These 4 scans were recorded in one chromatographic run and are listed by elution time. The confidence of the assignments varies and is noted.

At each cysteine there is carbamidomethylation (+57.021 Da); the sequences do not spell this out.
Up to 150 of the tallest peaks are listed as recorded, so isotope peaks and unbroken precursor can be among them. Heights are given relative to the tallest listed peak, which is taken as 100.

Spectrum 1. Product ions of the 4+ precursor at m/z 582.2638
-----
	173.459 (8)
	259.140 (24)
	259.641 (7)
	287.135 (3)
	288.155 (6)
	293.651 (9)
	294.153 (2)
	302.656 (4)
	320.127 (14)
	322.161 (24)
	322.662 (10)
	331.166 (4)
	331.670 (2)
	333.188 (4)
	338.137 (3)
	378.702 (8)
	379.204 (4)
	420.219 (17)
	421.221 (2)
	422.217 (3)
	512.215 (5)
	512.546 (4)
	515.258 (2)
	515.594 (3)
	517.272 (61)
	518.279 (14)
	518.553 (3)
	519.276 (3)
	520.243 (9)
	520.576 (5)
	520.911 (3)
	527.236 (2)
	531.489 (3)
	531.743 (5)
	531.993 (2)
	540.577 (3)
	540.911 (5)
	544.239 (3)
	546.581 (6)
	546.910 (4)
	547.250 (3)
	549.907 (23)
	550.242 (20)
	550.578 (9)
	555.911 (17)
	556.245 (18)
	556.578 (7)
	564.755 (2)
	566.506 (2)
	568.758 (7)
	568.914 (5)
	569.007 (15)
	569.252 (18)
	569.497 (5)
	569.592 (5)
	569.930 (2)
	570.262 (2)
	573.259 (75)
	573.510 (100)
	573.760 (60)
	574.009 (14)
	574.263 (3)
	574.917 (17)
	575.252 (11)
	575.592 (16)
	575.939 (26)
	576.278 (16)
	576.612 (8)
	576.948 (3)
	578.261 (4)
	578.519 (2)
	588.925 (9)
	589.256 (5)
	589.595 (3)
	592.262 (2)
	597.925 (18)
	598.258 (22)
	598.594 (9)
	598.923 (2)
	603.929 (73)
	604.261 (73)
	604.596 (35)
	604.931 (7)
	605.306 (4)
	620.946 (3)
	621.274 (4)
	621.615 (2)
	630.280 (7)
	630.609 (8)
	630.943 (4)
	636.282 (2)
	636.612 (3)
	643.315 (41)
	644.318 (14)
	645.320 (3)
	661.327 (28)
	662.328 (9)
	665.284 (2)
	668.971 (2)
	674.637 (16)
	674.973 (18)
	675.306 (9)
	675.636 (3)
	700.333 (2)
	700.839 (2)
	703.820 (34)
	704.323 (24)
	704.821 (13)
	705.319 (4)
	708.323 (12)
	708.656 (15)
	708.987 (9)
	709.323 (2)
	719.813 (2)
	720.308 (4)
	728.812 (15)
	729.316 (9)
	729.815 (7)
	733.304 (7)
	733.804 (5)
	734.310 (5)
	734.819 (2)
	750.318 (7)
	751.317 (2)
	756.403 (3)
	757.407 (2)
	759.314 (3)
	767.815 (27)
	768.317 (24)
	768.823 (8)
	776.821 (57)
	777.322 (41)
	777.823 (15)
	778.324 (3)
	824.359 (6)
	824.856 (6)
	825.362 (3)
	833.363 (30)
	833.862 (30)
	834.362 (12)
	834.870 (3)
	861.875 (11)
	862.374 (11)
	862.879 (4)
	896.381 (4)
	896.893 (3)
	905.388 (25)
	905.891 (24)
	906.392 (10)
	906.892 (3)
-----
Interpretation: GQTPN(deam)HNQRDGDSGSLGSPSASR
Conf.: 55%
Not ruled out: GQTPNHN(deam)QRDGDSGSLGSPSASR, probability 40%
The doubt is over which residue is modified.
Source protein: Sphingomyelin phosphodiesterase 3 (Smpd3, Q9JJY3); Location: 275-297
Ions assigned (best match): {"604.261": "b_18+++ iso1", "603.929": "b_18+++", "517.272": "y_5", "776.821": "b_15++", "643.315": "y_7-H2O", "777.322": "b_15++ iso1", "604.596": "b_18+++ iso2", "833.363": "b_16++", "833.862": "b_16++ iso1", "661.327": "y_7", "767.815": "b_15-H2O++", "905.388": "b_18++", "768.317": "b_15-H2O++ iso1", "905.891": "b_18++ iso1", "322.161": "y_7-H2O++", "259.140": "y_5++", "556.245": "b_16+++ iso1", "555.911": "b_16+++", "420.219": "y_4", "574.917": "b_17+++", "575.592": "b_17+++ iso2", "777.823": "b_15++ iso2", "518.279": "y_5 iso1", "644.318": "y_7-H2O iso1", "834.362": "b_16++ iso2", "861.875": "b_17++", "862.374": "b_17++ iso1", "575.252": "b_17+++ iso1", "906.392": "b_18++ iso2", "322.662": "y_7-H2O++ iso1", "662.328": "y_7 iso1", "293.651": "y_6-H2O++", "378.702": "y_8-H2O++", "768.823": "b_15-H2O++ iso2", "733.304": "b_14++", "604.931": "b_18+++ iso3", "259.641": "y_5++ iso1", "556.578": "b_16+++ iso2", "750.318": "b_7", "824.856": "b_16-H2O++ iso1", "824.359": "b_16-H2O++", "733.804": "b_14++ iso1", "734.310": "b_14++ iso2", "302.656": "y_6++", "333.188": "y_3", "331.166": "y_7++", "379.204": "y_8-H2O++ iso1", "896.381": "b_18-H2O++", "862.879": "b_17++ iso2", "906.892": "b_18++ iso3", "825.362": "b_16-H2O++ iso2", "778.324": "b_15++ iso3", "287.135": "b_3", "756.403": "y_8-H2O", "645.320": "y_7-H2O iso2", "422.217": "y_9-H2O++", "834.870": "b_16++ iso3", "294.153": "y_6-H2O++ iso1", "421.221": "y_4 iso1", "665.284": "b_20+++", "757.407": "y_8-H2O iso1", "751.317": "b_7 iso1", "331.670": "y_7++ iso1"}

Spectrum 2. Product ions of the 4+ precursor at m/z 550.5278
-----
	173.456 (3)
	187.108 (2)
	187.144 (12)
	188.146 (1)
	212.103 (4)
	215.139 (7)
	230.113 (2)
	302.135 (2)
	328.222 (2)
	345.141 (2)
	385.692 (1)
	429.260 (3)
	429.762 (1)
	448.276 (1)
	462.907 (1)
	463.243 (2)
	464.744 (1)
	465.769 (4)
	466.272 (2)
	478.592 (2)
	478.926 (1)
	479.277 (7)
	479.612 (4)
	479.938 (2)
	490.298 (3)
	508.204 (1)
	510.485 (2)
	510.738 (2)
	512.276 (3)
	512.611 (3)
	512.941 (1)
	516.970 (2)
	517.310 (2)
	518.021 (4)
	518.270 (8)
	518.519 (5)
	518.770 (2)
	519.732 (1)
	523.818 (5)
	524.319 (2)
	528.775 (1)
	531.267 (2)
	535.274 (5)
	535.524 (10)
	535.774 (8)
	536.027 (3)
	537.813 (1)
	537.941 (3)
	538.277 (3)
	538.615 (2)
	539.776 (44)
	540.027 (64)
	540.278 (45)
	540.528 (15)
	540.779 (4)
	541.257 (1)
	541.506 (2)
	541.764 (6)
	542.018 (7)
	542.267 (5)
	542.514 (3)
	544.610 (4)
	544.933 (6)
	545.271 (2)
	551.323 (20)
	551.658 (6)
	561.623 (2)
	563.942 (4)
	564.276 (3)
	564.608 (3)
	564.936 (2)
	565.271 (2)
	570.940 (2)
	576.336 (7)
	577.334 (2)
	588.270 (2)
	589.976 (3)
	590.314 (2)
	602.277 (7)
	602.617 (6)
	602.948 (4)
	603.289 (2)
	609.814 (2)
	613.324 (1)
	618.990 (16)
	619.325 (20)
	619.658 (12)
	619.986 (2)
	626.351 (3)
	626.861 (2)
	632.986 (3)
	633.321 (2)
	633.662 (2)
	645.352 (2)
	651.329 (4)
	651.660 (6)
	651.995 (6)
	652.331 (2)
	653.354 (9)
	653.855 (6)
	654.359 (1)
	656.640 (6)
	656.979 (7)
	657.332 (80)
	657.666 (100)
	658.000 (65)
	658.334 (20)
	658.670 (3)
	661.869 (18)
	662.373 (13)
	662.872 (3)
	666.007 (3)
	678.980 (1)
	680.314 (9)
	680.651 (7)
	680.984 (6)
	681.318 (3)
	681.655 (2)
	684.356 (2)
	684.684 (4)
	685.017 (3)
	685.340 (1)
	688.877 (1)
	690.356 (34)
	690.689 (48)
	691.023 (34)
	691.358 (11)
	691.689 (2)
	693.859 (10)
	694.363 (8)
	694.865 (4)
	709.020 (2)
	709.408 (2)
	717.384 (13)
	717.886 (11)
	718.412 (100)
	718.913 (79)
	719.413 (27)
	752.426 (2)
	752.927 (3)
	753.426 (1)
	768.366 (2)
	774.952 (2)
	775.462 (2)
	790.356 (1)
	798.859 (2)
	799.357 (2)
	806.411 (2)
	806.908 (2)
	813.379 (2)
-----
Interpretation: (carb)-SVDSRPQPAEHPDHLTITR
Conf.: 65%
Ions assigned: {"657.666": "y_17+++ iso1", "657.332": "y_17+++", "658.000": "y_17+++ iso2", "690.689": "y_18+++ iso1", "691.023": "y_18+++ iso2", "690.356": "y_18+++", "619.325": "y_16+++ iso1", "658.334": "y_17+++ iso3", "618.990": "y_16+++", "619.658": "y_16+++ iso2", "691.358": "y_18+++ iso3", "693.859": "y_12++", "518.270": "y_18++++ iso1", "694.363": "y_12++ iso1", "518.519": "y_18++++ iso2", "212.103": "b_2-H2O", "518.021": "y_18++++", "694.865": "y_12++ iso2", "537.941": "y_14+++", "564.276": "internal PDHLT", "490.298": "y_4", "538.277": "y_14+++ iso1", "589.976": "y_15+++", "463.243": "y_12+++ iso1", "345.141": "b_3", "806.411": "y_14++", "538.615": "y_14+++ iso2", "806.908": "y_14++ iso1", "302.135": "internal VDS", "518.770": "y_18++++ iso3", "590.314": "y_15+++ iso1", "588.270": "b_5", "328.222": "internal LTI", "798.859": "b_14++", "813.379": "b_7", "230.113": "b_2", "799.357": "b_14++ iso1", "609.814": "y_10++", "462.907": "y_12+++", "790.356": "b_14-NH3++", "685.340": "y_12-NH3++"}

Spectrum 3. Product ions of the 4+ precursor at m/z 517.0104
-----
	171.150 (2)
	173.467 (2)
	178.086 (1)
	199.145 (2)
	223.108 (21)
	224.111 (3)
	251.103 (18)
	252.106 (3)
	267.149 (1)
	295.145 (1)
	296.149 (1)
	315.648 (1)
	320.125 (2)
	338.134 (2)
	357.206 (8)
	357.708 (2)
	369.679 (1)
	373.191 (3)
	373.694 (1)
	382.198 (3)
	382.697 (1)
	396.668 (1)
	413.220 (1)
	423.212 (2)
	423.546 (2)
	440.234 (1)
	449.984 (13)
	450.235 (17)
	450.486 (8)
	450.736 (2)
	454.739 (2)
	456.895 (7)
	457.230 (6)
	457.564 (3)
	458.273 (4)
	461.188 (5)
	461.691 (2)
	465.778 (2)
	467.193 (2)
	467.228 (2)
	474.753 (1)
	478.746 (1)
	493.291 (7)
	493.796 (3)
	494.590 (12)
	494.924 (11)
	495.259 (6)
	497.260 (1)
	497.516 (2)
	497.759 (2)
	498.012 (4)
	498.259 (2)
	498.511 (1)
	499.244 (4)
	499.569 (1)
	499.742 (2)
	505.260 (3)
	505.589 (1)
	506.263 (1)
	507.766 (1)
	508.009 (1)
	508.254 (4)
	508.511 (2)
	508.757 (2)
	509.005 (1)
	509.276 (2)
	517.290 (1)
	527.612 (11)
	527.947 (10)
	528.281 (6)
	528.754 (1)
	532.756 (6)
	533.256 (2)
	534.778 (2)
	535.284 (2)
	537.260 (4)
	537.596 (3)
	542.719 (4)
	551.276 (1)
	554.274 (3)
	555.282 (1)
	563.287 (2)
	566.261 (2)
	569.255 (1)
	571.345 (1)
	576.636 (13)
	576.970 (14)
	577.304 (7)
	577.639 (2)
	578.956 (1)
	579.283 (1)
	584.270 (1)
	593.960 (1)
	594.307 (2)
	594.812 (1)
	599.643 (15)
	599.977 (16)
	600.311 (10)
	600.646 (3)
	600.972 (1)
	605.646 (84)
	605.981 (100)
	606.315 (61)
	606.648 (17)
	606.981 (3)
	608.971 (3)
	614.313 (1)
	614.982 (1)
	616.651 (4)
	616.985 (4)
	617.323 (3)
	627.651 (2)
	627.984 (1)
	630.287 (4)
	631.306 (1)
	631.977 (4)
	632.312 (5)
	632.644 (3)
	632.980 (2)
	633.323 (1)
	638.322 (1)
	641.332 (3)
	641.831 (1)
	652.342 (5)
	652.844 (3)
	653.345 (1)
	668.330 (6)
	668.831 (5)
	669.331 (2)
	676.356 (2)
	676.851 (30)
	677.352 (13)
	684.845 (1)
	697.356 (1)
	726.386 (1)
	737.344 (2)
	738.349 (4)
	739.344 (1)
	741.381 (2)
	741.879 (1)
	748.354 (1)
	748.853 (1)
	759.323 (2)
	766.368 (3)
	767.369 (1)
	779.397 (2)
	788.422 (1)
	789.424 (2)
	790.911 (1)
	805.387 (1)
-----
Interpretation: SYSFVLTNRGN(deam)SAGGLQHR
Conf.: 90%
Mass error: -0.6 ppm; Source protein: Receptor-type tyrosine-protein phosphatase delta (Ptprd, Q64487); Location: 1080-1098
Ions assigned: {"605.981": "y_17+++ iso1", "605.646": "y_17+++", "606.315": "y_17+++ iso2", "223.108": "a_2", "251.103": "b_2", "606.648": "y_17+++ iso3", "576.970": "y_16+++ iso1", "576.636": "y_16+++", "494.590": "y_14+++", "527.612": "y_15+++", "494.924": "y_14+++ iso1", "527.947": "y_15+++ iso1", "577.304": "y_16+++ iso2", "456.895": "y_13+++", "495.259": "y_14+++ iso2", "457.230": "y_13+++ iso1", "528.281": "y_15+++ iso2", "499.244": "y_10++", "457.564": "y_13+++ iso2", "224.111": "a_2 iso1", "252.106": "b_2 iso1", "563.287": "b_10++", "338.134": "b_3", "534.778": "b_9++", "499.742": "y_10++ iso1", "423.212": "y_12+++", "566.261": "b_5-H2O", "423.546": "y_12+++ iso1", "467.193": "b_4-H2O", "320.125": "b_3-H2O", "741.381": "y_14++", "577.639": "y_16+++ iso3", "535.284": "b_9++ iso1", "584.270": "b_5", "440.234": "y_3", "697.356": "b_6", "684.845": "y_13++", "413.220": "y_8++", "741.879": "y_14++ iso1", "790.911": "y_15++"}

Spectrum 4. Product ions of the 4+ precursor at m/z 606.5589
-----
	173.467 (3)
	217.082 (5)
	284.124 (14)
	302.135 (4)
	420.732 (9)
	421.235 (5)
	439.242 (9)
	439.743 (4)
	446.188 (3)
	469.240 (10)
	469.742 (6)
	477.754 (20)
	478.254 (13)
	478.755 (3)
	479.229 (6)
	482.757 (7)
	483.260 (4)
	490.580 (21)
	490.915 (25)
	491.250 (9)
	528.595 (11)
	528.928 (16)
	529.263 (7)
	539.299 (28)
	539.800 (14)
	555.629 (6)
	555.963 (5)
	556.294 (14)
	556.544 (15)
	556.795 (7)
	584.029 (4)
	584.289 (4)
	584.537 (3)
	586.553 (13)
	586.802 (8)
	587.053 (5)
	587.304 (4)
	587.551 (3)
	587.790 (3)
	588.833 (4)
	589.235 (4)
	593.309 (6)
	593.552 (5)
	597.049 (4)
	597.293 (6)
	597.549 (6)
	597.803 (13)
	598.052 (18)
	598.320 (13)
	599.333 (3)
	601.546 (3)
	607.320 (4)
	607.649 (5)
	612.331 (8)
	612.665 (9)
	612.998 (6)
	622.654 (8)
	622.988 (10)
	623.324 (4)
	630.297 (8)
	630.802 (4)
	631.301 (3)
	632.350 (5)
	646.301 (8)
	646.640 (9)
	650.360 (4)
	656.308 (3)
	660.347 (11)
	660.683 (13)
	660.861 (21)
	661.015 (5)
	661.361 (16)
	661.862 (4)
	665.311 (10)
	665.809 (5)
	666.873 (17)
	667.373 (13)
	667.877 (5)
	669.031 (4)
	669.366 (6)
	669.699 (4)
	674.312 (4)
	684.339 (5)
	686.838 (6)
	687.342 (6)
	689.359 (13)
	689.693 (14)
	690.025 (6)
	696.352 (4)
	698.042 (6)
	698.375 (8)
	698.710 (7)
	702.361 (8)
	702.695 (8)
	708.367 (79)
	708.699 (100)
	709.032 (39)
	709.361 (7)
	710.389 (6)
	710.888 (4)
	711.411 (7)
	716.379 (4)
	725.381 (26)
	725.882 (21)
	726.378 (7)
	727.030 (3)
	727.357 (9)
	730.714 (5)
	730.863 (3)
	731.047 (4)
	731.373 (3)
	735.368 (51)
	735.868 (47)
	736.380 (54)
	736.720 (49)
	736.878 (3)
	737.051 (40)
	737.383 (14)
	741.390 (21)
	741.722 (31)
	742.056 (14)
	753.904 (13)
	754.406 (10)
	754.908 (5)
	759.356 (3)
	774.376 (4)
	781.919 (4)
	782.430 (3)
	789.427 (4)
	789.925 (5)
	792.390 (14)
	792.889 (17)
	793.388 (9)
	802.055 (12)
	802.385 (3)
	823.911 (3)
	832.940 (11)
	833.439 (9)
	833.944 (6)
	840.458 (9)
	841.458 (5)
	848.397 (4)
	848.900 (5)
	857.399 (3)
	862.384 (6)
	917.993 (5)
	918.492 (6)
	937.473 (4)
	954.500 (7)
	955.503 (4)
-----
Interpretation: LRQAEIENPLEDPVTGDYVHK
Conf.: 55%
Not ruled out: SEDSGIGLSASSPELSEHLRVPR, probability 15%
More than one sequence is compatible with the scan.
Ions assigned (best match): {"735.368": "y_13++", "735.868": "y_13++ iso1", "490.915": "y_13+++ iso1", "490.580": "y_13+++", "477.754": "b_8++", "792.889": "y_14++ iso1", "528.928": "y_14+++ iso1", "792.390": "y_14++", "478.254": "b_8++ iso1", "528.595": "y_14+++", "469.240": "b_8-NH3++", "793.388": "y_14++ iso2", "491.250": "y_13+++ iso2", "840.458": "b_7", "420.732": "b_7++", "630.297": "y_11++", "954.500": "b_8", "529.263": "y_14+++ iso2", "711.411": "b_6", "687.342": "y_12++ iso1", "469.742": "b_8-NH3++ iso1", "686.838": "y_12++", "841.458": "b_7 iso1", "848.900": "y_15-NH3++ iso1", "421.235": "b_7++ iso1", "955.503": "b_8 iso1", "630.802": "y_11++ iso1", "848.397": "y_15-NH3++", "937.473": "b_8-NH3", "478.755": "b_8++ iso2", "631.301": "y_11++ iso2"}

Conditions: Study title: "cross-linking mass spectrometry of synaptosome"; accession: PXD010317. Organism(s): Mus musculus. The sample: run type: fraction series; strain: C57BL/6; material: hippocampus; extract: synaptosome fraction; treatment: DSSO cross-linking; fraction: SCX fraction 17. Digestion of the proteins employed trypsin. Fragmentation was carried out by CID, with LTQ Orbitrap Elite as the instrument.